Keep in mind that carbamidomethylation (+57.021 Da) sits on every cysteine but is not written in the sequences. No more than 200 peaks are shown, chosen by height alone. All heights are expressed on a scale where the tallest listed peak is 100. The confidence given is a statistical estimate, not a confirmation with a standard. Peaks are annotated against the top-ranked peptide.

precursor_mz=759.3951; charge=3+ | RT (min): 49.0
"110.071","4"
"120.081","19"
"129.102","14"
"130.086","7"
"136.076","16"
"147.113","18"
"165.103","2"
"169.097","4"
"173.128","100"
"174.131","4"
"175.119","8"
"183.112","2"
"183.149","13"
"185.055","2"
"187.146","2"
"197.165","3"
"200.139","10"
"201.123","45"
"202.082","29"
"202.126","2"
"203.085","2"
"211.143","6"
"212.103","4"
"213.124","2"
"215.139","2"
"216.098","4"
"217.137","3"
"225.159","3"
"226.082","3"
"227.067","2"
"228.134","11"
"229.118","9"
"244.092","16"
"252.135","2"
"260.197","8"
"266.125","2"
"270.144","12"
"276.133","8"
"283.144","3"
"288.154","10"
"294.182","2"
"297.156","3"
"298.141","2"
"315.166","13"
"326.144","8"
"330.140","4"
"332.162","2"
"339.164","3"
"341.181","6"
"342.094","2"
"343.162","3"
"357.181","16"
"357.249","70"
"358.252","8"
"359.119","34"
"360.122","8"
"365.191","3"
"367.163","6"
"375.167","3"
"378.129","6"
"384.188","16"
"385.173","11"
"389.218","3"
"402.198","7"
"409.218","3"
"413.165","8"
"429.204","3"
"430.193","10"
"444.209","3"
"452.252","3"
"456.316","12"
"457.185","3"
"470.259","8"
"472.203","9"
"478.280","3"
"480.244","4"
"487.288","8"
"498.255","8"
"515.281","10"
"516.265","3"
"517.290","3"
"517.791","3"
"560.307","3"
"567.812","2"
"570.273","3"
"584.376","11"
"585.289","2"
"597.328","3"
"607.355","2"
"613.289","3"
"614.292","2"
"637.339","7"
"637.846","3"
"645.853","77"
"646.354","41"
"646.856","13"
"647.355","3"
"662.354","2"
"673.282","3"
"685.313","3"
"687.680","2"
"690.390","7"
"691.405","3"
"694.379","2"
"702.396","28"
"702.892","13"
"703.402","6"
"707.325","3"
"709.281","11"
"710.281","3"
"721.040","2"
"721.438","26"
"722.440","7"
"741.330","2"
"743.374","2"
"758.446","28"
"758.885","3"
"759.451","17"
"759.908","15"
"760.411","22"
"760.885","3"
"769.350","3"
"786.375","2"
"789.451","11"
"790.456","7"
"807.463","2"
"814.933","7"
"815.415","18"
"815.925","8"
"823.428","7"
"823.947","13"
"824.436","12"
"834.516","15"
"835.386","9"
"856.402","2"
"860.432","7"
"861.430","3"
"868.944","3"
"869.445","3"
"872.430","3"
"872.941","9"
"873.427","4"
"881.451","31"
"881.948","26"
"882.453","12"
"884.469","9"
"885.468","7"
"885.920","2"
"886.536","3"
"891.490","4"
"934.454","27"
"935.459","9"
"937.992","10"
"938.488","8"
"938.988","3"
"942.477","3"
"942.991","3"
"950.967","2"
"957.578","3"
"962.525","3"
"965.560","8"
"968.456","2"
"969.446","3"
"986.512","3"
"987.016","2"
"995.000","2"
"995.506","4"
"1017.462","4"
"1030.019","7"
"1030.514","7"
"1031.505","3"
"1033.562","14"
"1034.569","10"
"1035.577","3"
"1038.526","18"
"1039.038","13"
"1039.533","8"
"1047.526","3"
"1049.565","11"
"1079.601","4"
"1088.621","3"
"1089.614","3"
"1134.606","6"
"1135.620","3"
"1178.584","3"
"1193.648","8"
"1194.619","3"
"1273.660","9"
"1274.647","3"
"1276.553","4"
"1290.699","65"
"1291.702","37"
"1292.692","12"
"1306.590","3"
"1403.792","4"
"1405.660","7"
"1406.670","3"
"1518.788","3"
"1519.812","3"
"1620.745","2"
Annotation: 147.11 (y1), 260.20 (y2), 357.25 (y3), 456.32 (y4), 584.38 (y5), 721.44 (y6), 834.52 (y7), 965.56 (y8), 1079.60 (y9), 1193.65 (y10), 597.33 (y10²⁺), 1290.70 (y11), 645.85 (y11²⁺), 1403.79 (y12), 702.40 (y12²⁺), 881.45 (y15²⁺), 937.99 (y16²⁺), 1038.53 (y18²⁺), 201.12 (b2), 288.15 (b3), 402.20 (b4), 515.28 (b5), 129.10 (y1-H2O), 130.09 (y1-NH3), 1273.66 (y11-NH3), 637.34 (y11-NH3²⁺), 814.93 (y14-H2O²⁺), 872.94 (y15-NH3²⁺), 1030.02 (y18-NH3²⁺), 183.11 (b2-H2O), 270.14 (b3-H2O), 384.19 (b4-H2O), 385.17 (b4-NH3), 498.26 (b5-NH3), 613.29 (b6-NH3), 969.45 (b9-NH3), 173.13 (a2), 487.29 (a5), 183.15 (int LP-CO), 200.14 (int NL-CO), 202.08 (int SN), 211.14 (int LP), 212.10 (int PN), 216.10 (int DQ-CO), 228.13 (int NL), 229.12 (int LD), 244.09 (int DQ), 266.13 (int HQ), 297.16 (int LSN-H2O), 315.17 (int LSN), 326.14 (int PNN), 343.16 (int NLD), 359.12 (int DQD), 365.19 (int HQV), 430.19 (int SNLD), 457.19 (int PNNM), 472.20 (int LDQD), 478.28 (int IHQV), 570.27 (int PNNMI), 707.33 (int PNNMIH), 110.07 (H immonium), 174.13 (a2 13C), 202.13 (b2 13C), 203.09 (int SN 13C), 358.25 (y3 13C), 360.12 (int DQD 13C), 614.29 (b6-NH3 13C), 646.35 (y11²⁺ 13C), 646.86 (y11²⁺ 13C2), 647.36 (y11²⁺ 13C3), 702.89 (y12²⁺ 13C), 722.44 (y6 13C), 881.95 (y15²⁺ 13C), 882.45 (y15²⁺ 13C2), 938.49 (y16²⁺ 13C), 938.99 (y16²⁺ 13C2), 1030.51 (y18-NH3²⁺ 13C), 1291.70 (y11 13C)
Peptide matches:
1) SLSNLDQDLPNNMIHQVPIK	0.99
Error: +0.2 ppm
Explained intensity: 63%
Backbone bonds with an ion: 16 of 19
Protein match: UDP-glucose:glycoprotein glucosyltransferase 1 (UGGT1, Q9NYU2)
Order not fixed by the main ion series: S1-L2, D6-D8

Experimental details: Sample: Homo sapiens. Fragmentation used: HCD.